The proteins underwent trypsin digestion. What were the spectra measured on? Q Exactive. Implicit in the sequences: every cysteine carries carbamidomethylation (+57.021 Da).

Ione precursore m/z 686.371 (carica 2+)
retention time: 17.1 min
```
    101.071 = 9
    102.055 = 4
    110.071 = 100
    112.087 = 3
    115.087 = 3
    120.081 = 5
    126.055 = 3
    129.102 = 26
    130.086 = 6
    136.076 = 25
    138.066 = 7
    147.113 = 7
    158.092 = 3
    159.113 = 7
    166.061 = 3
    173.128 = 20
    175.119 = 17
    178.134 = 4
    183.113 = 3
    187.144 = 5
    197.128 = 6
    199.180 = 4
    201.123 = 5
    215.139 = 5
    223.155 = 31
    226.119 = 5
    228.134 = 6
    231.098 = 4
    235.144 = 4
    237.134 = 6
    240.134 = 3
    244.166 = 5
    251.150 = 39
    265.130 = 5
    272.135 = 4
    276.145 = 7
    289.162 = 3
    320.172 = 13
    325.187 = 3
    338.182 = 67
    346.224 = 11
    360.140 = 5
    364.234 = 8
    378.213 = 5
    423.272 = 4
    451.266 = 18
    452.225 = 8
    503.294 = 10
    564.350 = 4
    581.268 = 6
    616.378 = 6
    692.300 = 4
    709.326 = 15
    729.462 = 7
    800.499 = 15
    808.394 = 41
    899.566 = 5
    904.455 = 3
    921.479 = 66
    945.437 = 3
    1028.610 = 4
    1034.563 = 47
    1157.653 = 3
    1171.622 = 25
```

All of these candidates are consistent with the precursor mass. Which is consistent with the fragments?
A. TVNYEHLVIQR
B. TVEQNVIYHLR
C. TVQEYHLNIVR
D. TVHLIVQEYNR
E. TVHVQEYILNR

Answer: D
Matched b and y ions per candidate: 3 for A, 3 for B, 3 for C, 13 for D and 6 for E.

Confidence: 99%
Interpreted peaks: immonium H at 110.071; b3 at 338.182; y7 at 921.479; y8 at 1034.563; y6 at 808.394; internal HL at 251.150; internal HL-CO at 223.155; immonium Y at 136.076; y9 at 1171.622; a2 at 173.128; b4 at 451.266; y1 at 175.119; y5 at 709.326; b3-H2O at 320.172; immonium Q at 101.071; y3 at 452.225; internal HLI at 364.234; internal VQ at 228.134; internal VH at 237.134; y4 at 581.268; b2 at 201.123; a4 at 423.272; b5 at 564.350; immonium E at 102.055; y2-NH3 at 272.135; y5-NH3 at 692.300; immonium R-NH3 at 112.087; y1-NH3 at 158.092; b2-H2O at 183.113; y7-NH3 at 904.455; y2 at 289.162